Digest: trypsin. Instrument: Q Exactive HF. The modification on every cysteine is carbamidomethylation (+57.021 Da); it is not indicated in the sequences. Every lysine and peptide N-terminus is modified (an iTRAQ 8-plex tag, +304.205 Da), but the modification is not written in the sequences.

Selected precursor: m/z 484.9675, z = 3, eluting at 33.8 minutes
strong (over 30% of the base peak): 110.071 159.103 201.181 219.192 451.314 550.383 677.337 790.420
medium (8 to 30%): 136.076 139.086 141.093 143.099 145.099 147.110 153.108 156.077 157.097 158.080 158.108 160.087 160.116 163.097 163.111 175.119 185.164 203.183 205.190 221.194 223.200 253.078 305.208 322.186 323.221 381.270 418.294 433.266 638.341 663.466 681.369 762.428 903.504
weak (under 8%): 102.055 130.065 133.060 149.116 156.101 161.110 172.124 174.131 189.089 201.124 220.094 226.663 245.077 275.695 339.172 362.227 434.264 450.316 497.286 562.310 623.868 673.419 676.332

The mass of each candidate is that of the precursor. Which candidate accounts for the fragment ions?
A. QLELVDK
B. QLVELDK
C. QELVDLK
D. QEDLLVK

QEDLLVK, labeled D.

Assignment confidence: 0.98
Interpreted peaks: y1 451.314, y2 550.383, y2++ 275.695, y3 663.466, b1 433.266, b2 562.310, b3 677.337, b4 790.420, b5 903.504, a4 762.428, Imm-E 102.055, whole tag 305.208